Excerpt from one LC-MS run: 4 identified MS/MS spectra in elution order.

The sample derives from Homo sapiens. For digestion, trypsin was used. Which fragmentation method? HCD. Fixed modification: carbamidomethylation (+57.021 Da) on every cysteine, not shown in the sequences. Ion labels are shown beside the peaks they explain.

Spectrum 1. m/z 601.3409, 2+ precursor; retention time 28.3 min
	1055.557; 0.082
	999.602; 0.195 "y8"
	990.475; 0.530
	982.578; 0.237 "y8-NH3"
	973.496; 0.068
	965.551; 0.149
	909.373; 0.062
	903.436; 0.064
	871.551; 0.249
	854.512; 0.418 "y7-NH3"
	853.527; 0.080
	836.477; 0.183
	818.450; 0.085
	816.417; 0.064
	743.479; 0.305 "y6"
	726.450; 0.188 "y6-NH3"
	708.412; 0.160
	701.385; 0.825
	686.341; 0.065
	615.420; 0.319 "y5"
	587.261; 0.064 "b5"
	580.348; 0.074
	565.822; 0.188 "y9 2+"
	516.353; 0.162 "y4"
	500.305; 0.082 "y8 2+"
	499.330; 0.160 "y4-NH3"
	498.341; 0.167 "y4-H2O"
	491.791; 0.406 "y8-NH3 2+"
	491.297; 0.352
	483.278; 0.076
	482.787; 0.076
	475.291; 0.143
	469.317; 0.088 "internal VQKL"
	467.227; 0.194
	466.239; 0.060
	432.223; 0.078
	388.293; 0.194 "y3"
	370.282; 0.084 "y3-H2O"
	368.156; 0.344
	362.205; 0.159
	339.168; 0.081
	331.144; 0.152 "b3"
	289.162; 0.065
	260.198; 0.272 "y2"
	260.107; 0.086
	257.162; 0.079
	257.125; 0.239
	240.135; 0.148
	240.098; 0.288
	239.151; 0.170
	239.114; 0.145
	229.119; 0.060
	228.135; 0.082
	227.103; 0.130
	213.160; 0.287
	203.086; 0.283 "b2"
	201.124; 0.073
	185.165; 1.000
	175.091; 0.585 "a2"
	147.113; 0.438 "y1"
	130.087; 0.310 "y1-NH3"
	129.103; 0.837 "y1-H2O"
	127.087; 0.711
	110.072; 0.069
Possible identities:
1. AMQQQVQKLK: 99%
PTMs: none
Chemical formula: C51H92N16O15S
Calculated mass: 1200.6649 Da
From protein: Hsp70-binding protein 1 (HSPBP1, Q9NZL4)
Neutral mass: 1200.667 Da
Order taken from the database: none

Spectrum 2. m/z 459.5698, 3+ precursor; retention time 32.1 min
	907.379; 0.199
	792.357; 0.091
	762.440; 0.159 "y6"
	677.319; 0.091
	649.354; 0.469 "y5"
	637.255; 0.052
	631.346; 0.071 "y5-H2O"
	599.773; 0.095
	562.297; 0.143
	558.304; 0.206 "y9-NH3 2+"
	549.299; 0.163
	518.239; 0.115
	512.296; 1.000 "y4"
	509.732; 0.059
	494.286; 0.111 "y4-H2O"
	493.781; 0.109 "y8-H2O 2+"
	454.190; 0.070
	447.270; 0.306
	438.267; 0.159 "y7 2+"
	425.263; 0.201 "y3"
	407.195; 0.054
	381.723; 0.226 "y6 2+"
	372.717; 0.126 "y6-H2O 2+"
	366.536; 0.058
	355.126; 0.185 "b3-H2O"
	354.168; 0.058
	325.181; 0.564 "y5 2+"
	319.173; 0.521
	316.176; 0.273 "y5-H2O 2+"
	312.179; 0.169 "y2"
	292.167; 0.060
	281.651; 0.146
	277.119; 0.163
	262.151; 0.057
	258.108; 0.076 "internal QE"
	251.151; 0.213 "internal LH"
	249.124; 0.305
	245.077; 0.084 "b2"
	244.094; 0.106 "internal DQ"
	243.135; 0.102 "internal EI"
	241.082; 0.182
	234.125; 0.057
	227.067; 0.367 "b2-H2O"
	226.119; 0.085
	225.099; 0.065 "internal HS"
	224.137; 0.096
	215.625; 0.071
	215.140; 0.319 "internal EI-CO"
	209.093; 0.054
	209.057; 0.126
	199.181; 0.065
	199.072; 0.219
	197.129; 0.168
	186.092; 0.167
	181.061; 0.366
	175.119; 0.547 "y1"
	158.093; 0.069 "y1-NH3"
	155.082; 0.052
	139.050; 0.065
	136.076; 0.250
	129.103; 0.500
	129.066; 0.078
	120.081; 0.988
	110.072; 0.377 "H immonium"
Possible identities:
1. EDQEILHSLHR: 99%
PTMs: none
Chemical formula: C58H93N19O20
Calculated mass: 1375.6844 Da
From protein: Erythroid differentiation-related factor 1 (EDRF1, Q3B7T1)
Neutral mass: 1375.688 Da
Order taken from the database: E1-D2, Q3-E4

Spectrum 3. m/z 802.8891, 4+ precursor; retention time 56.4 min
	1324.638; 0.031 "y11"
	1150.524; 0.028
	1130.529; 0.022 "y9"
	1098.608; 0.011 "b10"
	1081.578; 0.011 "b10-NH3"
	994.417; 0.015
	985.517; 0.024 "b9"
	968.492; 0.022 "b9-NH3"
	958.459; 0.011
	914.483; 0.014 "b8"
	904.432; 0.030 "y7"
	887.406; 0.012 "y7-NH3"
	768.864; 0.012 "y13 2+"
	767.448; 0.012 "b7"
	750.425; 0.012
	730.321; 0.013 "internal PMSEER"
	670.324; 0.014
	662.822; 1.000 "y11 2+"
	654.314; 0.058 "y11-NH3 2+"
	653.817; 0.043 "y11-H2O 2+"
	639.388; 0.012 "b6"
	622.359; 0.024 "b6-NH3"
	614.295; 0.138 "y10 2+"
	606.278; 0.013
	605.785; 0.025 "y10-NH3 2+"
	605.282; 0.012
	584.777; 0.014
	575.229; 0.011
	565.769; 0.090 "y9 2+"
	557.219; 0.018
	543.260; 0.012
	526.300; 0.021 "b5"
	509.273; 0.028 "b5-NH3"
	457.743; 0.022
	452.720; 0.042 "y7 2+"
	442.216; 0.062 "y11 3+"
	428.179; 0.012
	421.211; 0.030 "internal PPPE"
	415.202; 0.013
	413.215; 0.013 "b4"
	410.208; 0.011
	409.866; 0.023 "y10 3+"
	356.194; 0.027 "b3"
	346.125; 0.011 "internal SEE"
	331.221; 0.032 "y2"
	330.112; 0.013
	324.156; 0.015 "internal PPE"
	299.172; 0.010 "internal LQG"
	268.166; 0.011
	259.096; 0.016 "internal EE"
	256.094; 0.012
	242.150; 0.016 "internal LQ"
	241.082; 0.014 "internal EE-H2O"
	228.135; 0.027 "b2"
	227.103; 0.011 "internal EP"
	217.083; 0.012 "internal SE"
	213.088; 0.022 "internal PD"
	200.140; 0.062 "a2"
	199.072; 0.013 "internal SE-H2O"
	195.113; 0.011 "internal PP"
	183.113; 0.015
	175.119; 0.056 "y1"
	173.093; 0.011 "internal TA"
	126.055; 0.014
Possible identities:
1. NLQGLLQM(ox)AITAGSEEPDPPPEPMSEERR: 99%
PTMs: oxidation on M8
Chemical formula: C134H218N38O49S2
Calculated mass: 3207.5176 Da
From protein: Hsp70-binding protein 1 (HSPBP1, Q9NZL4)
Neutral mass: 3207.527 Da
Order taken from the database: N1-L2, T11-E16, P17-D18, P21-E22, P23-E27

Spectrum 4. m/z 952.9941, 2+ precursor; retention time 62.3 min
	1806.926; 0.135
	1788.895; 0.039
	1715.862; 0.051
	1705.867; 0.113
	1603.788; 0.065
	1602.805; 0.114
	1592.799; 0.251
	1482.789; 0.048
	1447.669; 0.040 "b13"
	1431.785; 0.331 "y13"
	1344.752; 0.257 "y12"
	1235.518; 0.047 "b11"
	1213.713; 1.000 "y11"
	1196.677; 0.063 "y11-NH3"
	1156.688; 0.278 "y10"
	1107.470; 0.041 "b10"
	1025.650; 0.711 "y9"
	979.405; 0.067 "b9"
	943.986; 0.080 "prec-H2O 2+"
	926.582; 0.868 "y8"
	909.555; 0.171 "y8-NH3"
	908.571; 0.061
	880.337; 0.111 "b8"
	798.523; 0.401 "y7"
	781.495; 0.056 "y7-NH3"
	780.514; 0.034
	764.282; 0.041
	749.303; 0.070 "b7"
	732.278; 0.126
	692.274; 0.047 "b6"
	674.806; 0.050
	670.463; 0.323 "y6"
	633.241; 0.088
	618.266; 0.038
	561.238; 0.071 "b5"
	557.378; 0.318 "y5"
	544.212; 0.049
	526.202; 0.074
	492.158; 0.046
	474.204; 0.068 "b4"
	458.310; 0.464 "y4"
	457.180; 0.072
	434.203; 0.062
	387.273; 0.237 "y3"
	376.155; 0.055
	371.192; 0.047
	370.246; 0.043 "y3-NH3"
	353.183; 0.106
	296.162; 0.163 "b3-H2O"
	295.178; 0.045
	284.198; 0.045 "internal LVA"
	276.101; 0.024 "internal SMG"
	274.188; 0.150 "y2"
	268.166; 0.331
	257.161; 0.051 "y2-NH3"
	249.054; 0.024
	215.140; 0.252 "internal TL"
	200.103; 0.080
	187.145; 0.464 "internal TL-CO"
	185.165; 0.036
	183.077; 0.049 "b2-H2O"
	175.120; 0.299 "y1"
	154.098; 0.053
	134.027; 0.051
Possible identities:
1. (ac)-GTLCSMGMVQQLVALVR: 99%
PTMs: acetylation on the N-terminus
Chemical formula: C80H141N23O24S3
Calculated mass: 1903.9682 Da
From protein: Hsp70-binding protein 1 (HSPBP1, Q9NZL4)
Neutral mass: 1903.974 Da
Order taken from the database: G1-C4